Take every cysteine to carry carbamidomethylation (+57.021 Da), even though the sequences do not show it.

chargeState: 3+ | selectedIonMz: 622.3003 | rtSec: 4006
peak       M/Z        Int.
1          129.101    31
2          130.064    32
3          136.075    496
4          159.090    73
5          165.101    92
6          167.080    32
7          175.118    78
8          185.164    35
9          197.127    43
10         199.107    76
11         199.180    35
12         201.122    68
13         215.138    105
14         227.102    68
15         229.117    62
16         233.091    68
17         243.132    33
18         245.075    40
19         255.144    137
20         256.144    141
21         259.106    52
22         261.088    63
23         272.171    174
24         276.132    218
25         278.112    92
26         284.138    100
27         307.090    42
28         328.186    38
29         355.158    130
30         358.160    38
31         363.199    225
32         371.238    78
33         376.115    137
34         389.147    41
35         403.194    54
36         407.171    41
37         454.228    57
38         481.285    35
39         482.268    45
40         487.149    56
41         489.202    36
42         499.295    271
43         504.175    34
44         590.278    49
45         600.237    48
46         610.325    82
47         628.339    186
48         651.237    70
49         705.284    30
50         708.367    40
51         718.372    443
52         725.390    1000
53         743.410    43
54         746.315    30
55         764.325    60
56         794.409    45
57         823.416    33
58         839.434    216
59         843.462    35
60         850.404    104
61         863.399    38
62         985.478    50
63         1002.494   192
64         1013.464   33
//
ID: FQMEDLVYNPEQVPR, probability 0.99
Molecular formula: C83H125N21O26S | Theoretical neutral mass: 1863.8825 Da | Mass error: -1.9 ppm | Bonds covered: 12 of 14 | From protein: Alpha-2-macroglobulin-like protein 1 (A2ML1, A8K2U0) | Residues: 419-433 | Residues the ladder does not order: F1-Q2, E4-D5
Fragment matches:
175.12: y1
272.17: y2
371.24: y3
499.30: y4
628.34: y5
725.39: y6
363.20: y6 2+
839.43: y7
1002.49: y8
276.13: b2
407.17: b3
651.24: b5
764.33: b6
863.40: b7
255.14: y2-NH3
481.29: y4-H2O
482.27: y4-NH3
610.33: y5-H2O
708.37: y6-NH3
985.48: y8-NH3
850.40: y14-H2O 2+
259.11: b2-NH3
746.32: b6-H2O
197.13: internal VP
199.11: internal PE-CO
201.12: internal DL-CO
227.10: internal PE
229.12: internal DL
245.08: internal ED
261.09: internal ME
278.11: internal YN
328.19: internal DLV
355.16: internal PEQ
358.16: internal EDL
376.12: internal MED
389.15: internal QME
454.23: internal PEQV
489.20: internal MEDL
504.18: internal QMED
136.08: Imm-Y

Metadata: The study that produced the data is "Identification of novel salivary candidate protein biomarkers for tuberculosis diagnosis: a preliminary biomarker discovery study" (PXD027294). The sample comes from Homo sapiens. Sample conditions: material: saliva. Protein digestion was performed with trypsin. Measured on Q Exactive (HCD).